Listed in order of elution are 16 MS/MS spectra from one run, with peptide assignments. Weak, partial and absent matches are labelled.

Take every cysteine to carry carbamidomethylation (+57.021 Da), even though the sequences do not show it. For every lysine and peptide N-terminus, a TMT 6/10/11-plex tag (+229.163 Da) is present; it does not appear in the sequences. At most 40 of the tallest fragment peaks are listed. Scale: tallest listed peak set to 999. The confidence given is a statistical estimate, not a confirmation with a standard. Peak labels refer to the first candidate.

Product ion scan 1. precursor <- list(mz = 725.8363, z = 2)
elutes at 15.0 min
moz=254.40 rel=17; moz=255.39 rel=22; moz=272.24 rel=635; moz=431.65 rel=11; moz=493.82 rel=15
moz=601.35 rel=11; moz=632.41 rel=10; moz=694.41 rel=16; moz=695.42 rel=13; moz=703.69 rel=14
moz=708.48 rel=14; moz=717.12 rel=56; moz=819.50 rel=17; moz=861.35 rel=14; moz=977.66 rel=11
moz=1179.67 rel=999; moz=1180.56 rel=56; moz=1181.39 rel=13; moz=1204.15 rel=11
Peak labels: 272.24: y2+, 1179.67: b8+, 255.39: y2-NH3+, 717.12: precursor-H2O++, 1180.56: b8+ isotope
Peptide call: EEIECSSDPR
Confidence: 0.90
Could also be: none found
PTMs: only the fixed ones | Stretches of unproven order: E1-D8, P9-R10

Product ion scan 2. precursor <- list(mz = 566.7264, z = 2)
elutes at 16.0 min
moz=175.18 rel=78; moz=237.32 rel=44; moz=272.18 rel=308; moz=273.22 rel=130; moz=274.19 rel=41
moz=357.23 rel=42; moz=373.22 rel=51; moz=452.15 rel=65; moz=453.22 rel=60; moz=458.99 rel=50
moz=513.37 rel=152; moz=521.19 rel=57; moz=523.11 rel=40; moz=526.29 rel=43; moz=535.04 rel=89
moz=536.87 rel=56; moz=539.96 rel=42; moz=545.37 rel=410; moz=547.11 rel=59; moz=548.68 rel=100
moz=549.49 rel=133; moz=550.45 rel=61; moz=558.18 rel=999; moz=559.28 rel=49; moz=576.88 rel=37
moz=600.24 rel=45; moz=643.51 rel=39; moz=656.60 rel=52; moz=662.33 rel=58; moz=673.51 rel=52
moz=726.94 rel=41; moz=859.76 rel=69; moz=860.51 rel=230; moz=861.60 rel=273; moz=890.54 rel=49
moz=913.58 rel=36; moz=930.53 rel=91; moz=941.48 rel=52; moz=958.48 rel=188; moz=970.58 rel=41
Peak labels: no assignments
Peptide call: unidentified

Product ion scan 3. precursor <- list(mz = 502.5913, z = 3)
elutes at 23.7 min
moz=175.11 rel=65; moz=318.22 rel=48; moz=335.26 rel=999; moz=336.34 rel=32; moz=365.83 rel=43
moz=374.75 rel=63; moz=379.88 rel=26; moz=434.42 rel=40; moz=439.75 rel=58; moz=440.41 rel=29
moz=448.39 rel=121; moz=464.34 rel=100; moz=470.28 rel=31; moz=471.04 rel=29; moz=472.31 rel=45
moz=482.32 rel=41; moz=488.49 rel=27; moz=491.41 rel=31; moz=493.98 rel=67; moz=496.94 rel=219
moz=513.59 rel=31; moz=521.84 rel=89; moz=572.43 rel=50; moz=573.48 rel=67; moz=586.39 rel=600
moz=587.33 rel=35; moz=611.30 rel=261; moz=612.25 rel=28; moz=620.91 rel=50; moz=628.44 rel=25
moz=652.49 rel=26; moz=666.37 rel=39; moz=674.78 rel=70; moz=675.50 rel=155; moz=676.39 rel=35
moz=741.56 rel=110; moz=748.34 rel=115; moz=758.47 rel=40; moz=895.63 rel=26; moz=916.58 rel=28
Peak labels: 175.11: y1+, 335.26: y2+, 464.34: y3+, 611.30: y4+, 748.34: y5+, 374.75: y5++, 758.47: b5+, 379.88: b5++, 895.63: b6+, 448.39: b6++, 521.84: b7++, 586.39: b8++, 666.37: b9++, 318.22: y2-NH3+, 572.43: b3-H2O+, 496.94: precursor-H2O+++, 612.25: y4+ isotope
Peptide call: RFGPAHFECR
Confidence: 0.99
Could also be: none found
PTMs: only the fixed ones | Stretches of unproven order: R1-A5

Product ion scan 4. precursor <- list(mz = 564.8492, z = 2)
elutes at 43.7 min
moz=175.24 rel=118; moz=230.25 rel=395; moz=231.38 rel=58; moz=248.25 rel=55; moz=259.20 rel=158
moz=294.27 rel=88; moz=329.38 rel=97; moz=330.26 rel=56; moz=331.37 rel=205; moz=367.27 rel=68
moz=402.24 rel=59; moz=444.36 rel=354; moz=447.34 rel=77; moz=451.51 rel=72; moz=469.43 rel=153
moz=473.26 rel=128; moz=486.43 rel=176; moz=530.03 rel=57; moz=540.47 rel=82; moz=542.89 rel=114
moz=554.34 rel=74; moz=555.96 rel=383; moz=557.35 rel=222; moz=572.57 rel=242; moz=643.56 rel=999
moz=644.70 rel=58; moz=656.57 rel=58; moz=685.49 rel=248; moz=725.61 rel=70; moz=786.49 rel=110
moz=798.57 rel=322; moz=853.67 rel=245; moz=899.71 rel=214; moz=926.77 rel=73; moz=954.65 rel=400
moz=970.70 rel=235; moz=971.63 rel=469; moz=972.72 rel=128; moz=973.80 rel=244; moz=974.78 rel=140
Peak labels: 175.24: y1+, 486.43: y4+, 557.35: y5+, 685.49: y6+, 798.57: y7+, 331.37: b1+, 444.36: b2+, 572.57: b3+, 643.56: b4+, 853.67: b6+, 954.65: b7+, 259.20: y2-NH3+, 469.43: y4-NH3+, 540.47: y5-NH3+, 554.34: b3-H2O+, 926.77: a7+, 555.96: precursor-H2O++, 644.70: b4+ isotope
Peptide call: TLQAPLTR
Confidence: 0.99
Could also be: none found
PTMs: only the fixed ones | Stretches of unproven order: P5-L6

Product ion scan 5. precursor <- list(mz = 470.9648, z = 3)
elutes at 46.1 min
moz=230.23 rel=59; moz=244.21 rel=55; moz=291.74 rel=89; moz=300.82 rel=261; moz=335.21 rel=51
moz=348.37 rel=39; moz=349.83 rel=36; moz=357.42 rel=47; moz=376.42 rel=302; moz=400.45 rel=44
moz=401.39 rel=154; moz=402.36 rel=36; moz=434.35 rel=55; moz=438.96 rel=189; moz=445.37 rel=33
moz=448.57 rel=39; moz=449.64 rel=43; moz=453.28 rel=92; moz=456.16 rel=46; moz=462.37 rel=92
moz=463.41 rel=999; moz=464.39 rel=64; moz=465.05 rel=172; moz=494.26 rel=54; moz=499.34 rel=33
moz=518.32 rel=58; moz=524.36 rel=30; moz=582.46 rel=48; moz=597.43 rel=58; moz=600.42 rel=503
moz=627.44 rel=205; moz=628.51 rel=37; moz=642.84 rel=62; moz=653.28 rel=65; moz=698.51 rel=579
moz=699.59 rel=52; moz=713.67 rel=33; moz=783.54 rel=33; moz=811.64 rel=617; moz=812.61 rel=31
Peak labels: 376.42: y1+, 463.41: y2+, 600.42: y3+, 300.82: y3++, 400.45: b2+, 499.34: b3+, 627.44: b5+, 698.51: b6+, 349.83: b6++, 811.64: b7+, 518.32: b9++, 445.37: y2-H2O+, 582.46: y3-H2O+, 465.05: precursor-H2O+++, 464.39: y2+ isotope, 628.51: b5+ isotope, 699.59: b6+ isotope, 812.61: b7+ isotope
Peptide call: VAVGAALHSK
Confidence: 0.99
Could also be: none found
PTMs: only the fixed ones | Stretches of unproven order: V1-A2, G4-A5

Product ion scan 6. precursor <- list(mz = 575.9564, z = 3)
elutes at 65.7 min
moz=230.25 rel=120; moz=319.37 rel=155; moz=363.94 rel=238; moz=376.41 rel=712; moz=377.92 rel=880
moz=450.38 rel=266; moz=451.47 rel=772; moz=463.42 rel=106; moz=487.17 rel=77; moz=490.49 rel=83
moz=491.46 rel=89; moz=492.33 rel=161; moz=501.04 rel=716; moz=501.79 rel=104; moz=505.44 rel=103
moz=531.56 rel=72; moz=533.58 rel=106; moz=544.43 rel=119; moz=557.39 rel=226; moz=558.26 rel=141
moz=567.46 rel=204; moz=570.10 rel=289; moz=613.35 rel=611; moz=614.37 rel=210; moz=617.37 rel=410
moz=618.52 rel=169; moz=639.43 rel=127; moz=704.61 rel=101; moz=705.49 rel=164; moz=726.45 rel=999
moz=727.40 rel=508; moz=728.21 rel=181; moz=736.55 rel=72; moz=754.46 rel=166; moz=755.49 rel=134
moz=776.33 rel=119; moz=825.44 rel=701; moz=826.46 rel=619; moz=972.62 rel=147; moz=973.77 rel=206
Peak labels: 319.37: y3+, 450.38: y4+, 613.35: y5+, 726.45: y6+, 363.94: y6++, 825.44: y7+, 972.62: y8+, 487.17: y8++, 617.37: b4+, 754.46: b5+, 377.92: b5++, 451.47: b6++, 501.04: b7++, 557.39: b8++, 704.61: b10++, 776.33: b12++, 736.55: b5-H2O+, 570.10: precursor-H2O+++, 614.37: y5+ isotope, 618.52: b4+ isotope, 727.40: y6+ isotope
Peptide call: NTGDHFVLYMGSR
Confidence: 0.99
Could also be: none found
PTMs: only the fixed ones | Stretches of unproven order: N1-D4, G11-S12

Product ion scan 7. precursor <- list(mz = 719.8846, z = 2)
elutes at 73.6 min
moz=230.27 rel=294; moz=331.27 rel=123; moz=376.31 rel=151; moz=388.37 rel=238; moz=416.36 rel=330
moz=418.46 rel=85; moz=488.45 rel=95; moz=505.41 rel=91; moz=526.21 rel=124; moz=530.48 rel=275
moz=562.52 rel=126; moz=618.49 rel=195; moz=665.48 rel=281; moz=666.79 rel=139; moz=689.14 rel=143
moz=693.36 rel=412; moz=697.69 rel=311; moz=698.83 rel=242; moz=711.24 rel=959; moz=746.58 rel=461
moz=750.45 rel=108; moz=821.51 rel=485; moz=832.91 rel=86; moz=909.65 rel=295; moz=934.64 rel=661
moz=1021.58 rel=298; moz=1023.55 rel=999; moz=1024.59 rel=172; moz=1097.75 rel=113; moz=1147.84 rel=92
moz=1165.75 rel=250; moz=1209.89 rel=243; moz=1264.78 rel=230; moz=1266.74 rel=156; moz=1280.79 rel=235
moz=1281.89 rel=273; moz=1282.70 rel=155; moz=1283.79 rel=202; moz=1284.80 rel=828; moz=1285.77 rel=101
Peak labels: 331.27: y3+, 418.46: y4+, 505.41: y5+, 618.49: y6+, 746.58: y8+, 909.65: y9+, 1023.55: y10+, 416.36: b1+, 530.48: b2+, 693.36: b3+, 750.45: b4+, 821.51: b5+, 934.64: b6+, 1021.58: b7+, 1165.75: b9+, 1264.78: b10+, 488.45: y5-NH3+, 388.37: a1+, 665.48: a3+, 711.24: precursor-H2O++, 1024.59: y10+ isotope
Peptide call: WNYGALSSGVR
Confidence: 0.99
Could also be: none found
PTMs: only the fixed ones | Stretches of unproven order: none

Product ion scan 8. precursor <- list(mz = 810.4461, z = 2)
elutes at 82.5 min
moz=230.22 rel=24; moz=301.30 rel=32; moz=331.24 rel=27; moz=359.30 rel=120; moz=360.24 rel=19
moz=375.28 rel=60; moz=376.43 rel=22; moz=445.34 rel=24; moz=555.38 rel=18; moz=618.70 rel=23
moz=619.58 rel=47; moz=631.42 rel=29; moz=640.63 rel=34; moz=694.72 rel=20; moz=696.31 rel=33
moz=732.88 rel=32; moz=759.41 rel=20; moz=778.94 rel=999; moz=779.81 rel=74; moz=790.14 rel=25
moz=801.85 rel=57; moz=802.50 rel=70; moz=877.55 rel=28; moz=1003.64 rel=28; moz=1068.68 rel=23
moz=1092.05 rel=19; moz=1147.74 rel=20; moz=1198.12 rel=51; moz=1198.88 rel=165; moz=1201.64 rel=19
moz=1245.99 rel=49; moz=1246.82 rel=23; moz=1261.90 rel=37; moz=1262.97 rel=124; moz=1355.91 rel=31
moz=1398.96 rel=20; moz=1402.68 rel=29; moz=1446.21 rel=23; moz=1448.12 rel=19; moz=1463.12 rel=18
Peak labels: 375.28: y3+, 1261.90: y11+, 631.42: y11++, 359.30: b1+, 555.38: b3+, 1003.64: b7+, 331.24: a1+, 640.63: a4+, 360.24: b1+ isotope, 376.43: y3+ isotope
Peptide call: EPVIM(+15.99)STLETVR
Confidence: 0.90
Could also be: none found
PTMs: oxidation on M5 | Stretches of unproven order: P2-V3, I4-T7, L8-E9, T10-R12

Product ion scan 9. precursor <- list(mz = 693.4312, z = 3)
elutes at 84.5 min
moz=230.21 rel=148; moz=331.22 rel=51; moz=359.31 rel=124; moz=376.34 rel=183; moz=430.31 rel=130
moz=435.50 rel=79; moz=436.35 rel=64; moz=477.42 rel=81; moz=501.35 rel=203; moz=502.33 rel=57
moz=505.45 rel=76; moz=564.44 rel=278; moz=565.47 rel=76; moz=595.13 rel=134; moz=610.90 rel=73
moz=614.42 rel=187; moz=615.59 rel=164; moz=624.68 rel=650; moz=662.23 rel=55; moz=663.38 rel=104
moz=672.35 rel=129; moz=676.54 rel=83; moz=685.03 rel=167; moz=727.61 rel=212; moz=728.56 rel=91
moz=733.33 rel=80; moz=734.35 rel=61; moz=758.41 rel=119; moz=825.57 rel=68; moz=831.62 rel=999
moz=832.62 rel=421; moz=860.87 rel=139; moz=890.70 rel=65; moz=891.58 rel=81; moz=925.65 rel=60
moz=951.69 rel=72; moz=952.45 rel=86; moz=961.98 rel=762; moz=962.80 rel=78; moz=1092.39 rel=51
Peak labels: 376.34: y1+, 477.42: y2+, 564.44: y3+, 663.38: y4+, 831.62: y6+, 595.13: y7++, 676.54: y8++, 733.33: y9++, 860.87: y12++, 359.31: b1+, 430.31: b2+, 501.35: b3+, 614.42: b4+, 727.61: b5+, 890.70: b6+, 624.68: b7++, 758.41: b10++, 331.22: a1+, 502.33: b3+ isotope, 565.47: y3+ isotope, 728.56: b5+ isotope, 832.62: y6+ isotope
Peptide call: EAAILYKPAVSTK
Confidence: 0.99
Could also be: none found
PTMs: only the fixed ones | Stretches of unproven order: P8-A9

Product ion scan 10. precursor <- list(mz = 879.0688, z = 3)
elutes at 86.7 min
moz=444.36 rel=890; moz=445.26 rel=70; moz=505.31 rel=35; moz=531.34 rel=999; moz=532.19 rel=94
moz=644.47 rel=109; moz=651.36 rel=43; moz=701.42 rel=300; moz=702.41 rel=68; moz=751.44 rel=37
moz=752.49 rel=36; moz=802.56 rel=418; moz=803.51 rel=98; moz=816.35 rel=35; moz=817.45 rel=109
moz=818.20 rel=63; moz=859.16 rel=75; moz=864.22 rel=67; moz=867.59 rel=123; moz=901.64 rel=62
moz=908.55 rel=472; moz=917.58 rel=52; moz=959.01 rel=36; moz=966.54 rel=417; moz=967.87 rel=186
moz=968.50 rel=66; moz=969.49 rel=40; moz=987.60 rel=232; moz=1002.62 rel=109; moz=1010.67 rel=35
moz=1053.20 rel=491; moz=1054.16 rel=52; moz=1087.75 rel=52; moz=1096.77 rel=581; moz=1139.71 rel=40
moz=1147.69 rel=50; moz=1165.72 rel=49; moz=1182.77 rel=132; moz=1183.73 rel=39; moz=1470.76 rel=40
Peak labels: 444.36: y4+, 531.34: y5+, 644.47: y6+, 701.42: y7+, 802.56: y8+, 901.64: y9+, 1002.62: y10+, 1165.72: y11+, 651.36: b3+, 752.49: b4+, 867.59: b5+, 966.54: b6+, 1182.77: b8+, 1470.76: b10+, 817.45: b11++, 917.58: b13++, 967.87: b14++, 1053.20: b16++, 1096.77: b17++, 1147.69: y11-H2O+, 859.16: b12-H2O++, 908.55: b13-H2O++, 959.01: b14-H2O++, 987.60: b15-H2O++, 1087.75: b17-H2O++, 445.26: y4+ isotope, 532.19: y5+ isotope, 702.41: y7+ isotope, 803.51: y8+ isotope, 1183.73: b8+ isotope
Peptide call: CNFTDVSECQYTVTGLSPGDR
Confidence: 0.99
Could also be: none found
PTMs: only the fixed ones | Stretches of unproven order: C1-F3, S7-E8, C9-Q10, P18-R21

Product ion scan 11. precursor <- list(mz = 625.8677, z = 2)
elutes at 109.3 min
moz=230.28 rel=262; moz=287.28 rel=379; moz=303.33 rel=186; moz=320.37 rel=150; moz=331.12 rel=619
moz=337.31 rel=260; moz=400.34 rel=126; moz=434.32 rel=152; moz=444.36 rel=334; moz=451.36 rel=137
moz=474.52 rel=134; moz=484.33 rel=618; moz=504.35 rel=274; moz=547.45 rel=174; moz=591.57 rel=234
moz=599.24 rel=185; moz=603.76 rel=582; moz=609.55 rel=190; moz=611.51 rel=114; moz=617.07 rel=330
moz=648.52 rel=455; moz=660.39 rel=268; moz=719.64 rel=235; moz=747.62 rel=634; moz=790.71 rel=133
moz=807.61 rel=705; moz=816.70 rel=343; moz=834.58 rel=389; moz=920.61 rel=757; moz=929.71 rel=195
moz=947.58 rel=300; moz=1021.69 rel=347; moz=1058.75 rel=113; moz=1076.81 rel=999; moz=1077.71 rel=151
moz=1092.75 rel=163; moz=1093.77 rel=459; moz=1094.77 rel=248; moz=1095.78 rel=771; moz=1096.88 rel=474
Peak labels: 504.35: y4+, 660.39: y6+, 807.61: y7+, 920.61: y8+, 444.36: b2+, 591.57: b3+, 648.52: b4+, 747.62: b5+, 834.58: b6+, 947.58: b7+, 1076.81: b8+, 400.34: y3-NH3+, 929.71: b7-H2O+, 1058.75: b8-H2O+, 303.33: a1+, 719.64: a5+, 331.12: b1+ or y6++, 617.07: precursor-H2O++, 1077.71: b8+ isotope
Peptide call: TIFGVSLER
Confidence: 0.99
Could also be: none found
PTMs: only the fixed ones | Stretches of unproven order: none

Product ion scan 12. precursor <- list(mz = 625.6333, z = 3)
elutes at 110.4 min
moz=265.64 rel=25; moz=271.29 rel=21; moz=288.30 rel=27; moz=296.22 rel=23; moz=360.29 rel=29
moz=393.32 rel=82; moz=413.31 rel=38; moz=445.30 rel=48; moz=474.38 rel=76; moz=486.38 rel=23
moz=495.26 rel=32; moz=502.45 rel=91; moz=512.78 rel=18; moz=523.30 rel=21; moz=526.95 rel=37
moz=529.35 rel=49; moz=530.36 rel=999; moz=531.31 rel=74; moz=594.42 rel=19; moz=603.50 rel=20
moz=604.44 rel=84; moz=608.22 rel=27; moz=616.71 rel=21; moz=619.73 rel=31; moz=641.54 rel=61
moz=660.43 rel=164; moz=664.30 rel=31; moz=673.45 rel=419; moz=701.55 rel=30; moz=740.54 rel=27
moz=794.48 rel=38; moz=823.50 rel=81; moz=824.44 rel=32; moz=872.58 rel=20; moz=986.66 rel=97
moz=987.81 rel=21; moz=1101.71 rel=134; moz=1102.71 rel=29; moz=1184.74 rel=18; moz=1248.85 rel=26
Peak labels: 288.30: y2+, 474.38: y3+, 660.43: y4+, 823.50: y5+, 986.66: y6+, 1101.71: y7+, 673.45: y9++, 393.32: b1+, 530.36: b2+, 265.64: b2++, 445.30: b5++, 526.95: b6++, 701.55: b8++, 794.48: b9++, 271.29: y2-NH3+, 502.45: a2+, 619.73: precursor-H2O+++, 531.31: b2+ isotope, 824.44: y5+ isotope, 987.81: y6+ isotope, 1102.71: y7+ isotope
Peptide call: YHPM(+15.99)DYYWWLR
Confidence: 0.99
Could also be: none found
PTMs: oxidation on M4 | Stretches of unproven order: P3-M4, L10-R11

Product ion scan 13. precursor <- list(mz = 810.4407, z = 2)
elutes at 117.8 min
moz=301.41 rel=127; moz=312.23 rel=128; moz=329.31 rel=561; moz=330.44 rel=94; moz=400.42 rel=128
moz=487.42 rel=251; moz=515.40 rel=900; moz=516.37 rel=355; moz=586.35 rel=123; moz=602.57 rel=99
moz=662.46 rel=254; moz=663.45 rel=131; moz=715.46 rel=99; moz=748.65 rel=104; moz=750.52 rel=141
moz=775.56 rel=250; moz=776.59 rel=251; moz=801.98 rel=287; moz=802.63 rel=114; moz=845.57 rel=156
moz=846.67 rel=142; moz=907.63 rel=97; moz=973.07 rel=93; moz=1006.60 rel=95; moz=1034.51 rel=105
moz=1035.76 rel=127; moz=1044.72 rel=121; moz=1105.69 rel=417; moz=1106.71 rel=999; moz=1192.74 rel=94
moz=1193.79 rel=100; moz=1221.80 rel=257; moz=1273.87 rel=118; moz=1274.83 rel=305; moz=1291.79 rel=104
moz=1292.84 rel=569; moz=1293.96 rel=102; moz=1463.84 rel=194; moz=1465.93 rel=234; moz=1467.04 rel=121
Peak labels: 586.35: y6+, 845.57: y8+, 1105.69: y10+, 400.42: b2+, 515.40: b3+, 662.46: b4+, 775.56: b5+, 1034.51: b7+, 1192.74: b9+, 312.23: y3-NH3+, 1273.87: b10-H2O+, 301.41: a1+, 487.42: a3+, 329.31: y3+ or b1+, 1291.79: y12+ or b10+, 516.37: b3+ isotope, 663.45: b4+ isotope
Peptide call: VADFIMQGTVPGR
Confidence: 0.99
Could also be: none found
PTMs: only the fixed ones | Stretches of unproven order: V1-A2, M6-Q7, G8-T9, V10-R13

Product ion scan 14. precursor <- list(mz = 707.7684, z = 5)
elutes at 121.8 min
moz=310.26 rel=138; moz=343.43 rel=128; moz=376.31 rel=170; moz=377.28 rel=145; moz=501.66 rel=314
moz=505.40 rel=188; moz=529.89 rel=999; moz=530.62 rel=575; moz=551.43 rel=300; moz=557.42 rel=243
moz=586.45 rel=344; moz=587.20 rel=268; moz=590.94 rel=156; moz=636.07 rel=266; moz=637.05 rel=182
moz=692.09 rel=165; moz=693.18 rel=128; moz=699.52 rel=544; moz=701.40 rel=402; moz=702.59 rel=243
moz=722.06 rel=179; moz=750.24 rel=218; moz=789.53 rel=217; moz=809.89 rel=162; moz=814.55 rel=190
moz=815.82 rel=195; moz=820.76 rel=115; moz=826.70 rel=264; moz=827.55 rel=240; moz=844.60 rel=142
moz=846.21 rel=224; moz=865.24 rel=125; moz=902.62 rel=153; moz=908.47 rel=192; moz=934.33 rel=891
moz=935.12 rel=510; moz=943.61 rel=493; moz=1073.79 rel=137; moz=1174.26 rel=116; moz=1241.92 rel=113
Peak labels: 376.31: y1+, 636.07: y9++, 722.06: y11++, 692.09: y17+++, 826.70: y21+++, 343.43: b1+, 701.40: b5+, 814.55: b6+, 943.61: b7+, 934.33: b16++, 501.66: y6++ or b3+, 529.89: y7++ or b8++, 586.45: y8++ or y3-H2O+
Peptide call: LGTAEIEDAM(+15.99)ADHPAVPETAVIGYPHDIK
Confidence: 0.90
Could also be: none found
PTMs: oxidation on M10 | Stretches of unproven order: G2-E5, A9-D12, H13-V16, P17-E18, T19-A20, V21-I28

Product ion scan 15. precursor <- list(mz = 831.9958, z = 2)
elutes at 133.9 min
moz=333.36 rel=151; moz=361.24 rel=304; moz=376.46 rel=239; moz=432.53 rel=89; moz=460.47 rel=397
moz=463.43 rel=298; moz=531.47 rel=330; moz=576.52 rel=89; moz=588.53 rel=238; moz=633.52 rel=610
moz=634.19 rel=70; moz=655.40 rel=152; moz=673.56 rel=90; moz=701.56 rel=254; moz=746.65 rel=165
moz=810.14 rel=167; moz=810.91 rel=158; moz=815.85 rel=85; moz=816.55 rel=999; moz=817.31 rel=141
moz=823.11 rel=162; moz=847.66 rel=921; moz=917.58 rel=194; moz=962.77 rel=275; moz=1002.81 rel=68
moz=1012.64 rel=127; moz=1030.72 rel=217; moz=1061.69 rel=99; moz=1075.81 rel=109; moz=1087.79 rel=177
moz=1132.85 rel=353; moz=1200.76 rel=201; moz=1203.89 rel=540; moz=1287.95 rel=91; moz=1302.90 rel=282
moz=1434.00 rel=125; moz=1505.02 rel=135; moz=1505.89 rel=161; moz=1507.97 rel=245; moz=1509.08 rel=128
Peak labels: 376.46: y1+, 463.43: y2+, 576.52: y3+, 633.52: y4+, 746.65: y5+, 847.66: y6+, 962.77: y7+, 1075.81: y8+, 1132.85: y9+, 1203.89: y10+, 1302.90: y11+, 361.24: b1+, 460.47: b2+, 531.47: b3+, 588.53: b4+, 701.56: b5+, 816.55: b6+, 917.58: b7+, 1030.72: b8+, 1087.79: b9+, 1200.76: b10+, 1287.95: b11+, 1012.64: b8-H2O+, 333.36: a1+, 432.53: a2+, 673.56: a5+, 1002.81: a8+, 823.11: precursor-H2O++
Peptide call: MVAGLDTIGLSK
Confidence: 0.99
Could also be: none found
PTMs: only the fixed ones | Stretches of unproven order: none

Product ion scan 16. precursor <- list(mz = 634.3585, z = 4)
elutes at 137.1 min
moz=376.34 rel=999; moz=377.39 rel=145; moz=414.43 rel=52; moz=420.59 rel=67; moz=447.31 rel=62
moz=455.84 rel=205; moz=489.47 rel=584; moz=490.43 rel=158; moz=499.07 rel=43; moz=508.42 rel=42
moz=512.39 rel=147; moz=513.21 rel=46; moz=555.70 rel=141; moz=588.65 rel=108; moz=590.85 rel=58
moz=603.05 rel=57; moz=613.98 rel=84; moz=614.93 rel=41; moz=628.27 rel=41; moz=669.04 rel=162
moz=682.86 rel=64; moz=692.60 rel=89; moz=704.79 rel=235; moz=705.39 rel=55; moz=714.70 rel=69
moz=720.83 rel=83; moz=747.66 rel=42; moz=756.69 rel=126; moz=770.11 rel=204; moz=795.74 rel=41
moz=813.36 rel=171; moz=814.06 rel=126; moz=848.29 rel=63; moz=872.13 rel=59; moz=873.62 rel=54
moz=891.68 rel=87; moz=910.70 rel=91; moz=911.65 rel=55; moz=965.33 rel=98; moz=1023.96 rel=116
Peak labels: 376.34: y1+, 489.47: y2+, 588.65: y3+, 499.07: y7++, 555.70: y8++, 756.69: y12++, 813.36: y13++, 414.43: b2+, 910.70: b7+, 770.11: b13++, 747.66: y12-H2O++, 669.04: b11-H2O++, 704.79: b12-H2O++, 965.33: b17-H2O++, 891.68: y6-H2O+ or b16-H2O++, 1023.96: b18++ or b8+, 377.39: y1+ isotope, 490.43: y2+ isotope, 911.65: b7+ isotope
Peptide call: ALPQEAAIETTAISSSM(+15.99)VIK
Confidence: 0.99
Could also be: none found
PTMs: oxidation on M17 | Stretches of unproven order: A1-L2, P3-A7, E9-A12, S14-M17

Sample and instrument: The biological source of the sample is Mus musculus. Sample details: strain: Diversity Outbred; material: heart; mixed in run: 10 mice of ages 6, 12 and 18 months, both sexes. Protease used: trypsin. Spectra were recorded on Orbitrap Fusion using CID fragmentation. Fragment m/z values are accurate only to about 0.5.